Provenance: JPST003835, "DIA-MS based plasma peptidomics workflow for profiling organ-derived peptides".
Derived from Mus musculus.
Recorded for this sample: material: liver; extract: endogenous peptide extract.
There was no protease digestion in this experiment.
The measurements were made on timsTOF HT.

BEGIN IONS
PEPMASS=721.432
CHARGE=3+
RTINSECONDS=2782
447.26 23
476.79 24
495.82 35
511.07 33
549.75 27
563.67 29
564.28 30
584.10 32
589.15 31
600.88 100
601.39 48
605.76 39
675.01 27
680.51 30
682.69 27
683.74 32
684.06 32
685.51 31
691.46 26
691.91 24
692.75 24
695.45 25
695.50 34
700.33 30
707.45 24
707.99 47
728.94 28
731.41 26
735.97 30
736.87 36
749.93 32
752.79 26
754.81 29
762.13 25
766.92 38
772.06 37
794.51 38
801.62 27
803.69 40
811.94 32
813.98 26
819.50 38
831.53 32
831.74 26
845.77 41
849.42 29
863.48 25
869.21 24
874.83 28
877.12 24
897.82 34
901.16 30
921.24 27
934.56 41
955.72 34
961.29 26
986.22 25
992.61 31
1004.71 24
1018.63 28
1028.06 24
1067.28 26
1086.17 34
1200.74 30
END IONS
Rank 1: SSNKFSVLVPLLARGGKLYL
How sure: highly likely
Mods: none; Chemical formula: C101H168N26O26; Species: Mus musculus
Ions assigned:
y9^2	495.82
b5	564.28
y11^2	600.88
b16^2	813.98
b8	863.48
b18^2	934.56
y11	1200.74